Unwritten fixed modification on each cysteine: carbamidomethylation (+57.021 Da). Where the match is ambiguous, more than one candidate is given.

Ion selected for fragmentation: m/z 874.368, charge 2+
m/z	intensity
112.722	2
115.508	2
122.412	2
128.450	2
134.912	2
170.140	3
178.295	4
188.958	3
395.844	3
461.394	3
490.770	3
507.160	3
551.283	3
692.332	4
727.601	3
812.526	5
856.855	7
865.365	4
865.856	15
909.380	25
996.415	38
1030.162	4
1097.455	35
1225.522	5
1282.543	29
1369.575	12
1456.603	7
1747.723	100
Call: YGASSGQTSGCGSGQSTR - 0.90
PTMs: only the fixed ones
Calculated monoisotopic mass: 1746.7227 Da
Residues the ladder does not order: Y1-A3, G10-C11, G12-R18
Explained peaks:
692.33,y7
865.37,parent-H2O++
865.86,parent-NH3++
909.38,y9
996.42,y10
1097.46,y11
1225.52,y12
1282.54,y13
1369.58,y14
1456.60,y15
1747.72,parent

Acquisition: Sample source (organism): Mus musculus. The sample: material: CD4+ effector T cells; extract: Strep-Tactin affinity purification of PD-1 complexes. The digest was prepared with trypsin. Acquisition instrument: Orbitrap Fusion Lumos. Where isotope peaks gave a fragment's charge, it was converted to its singly charged m/z.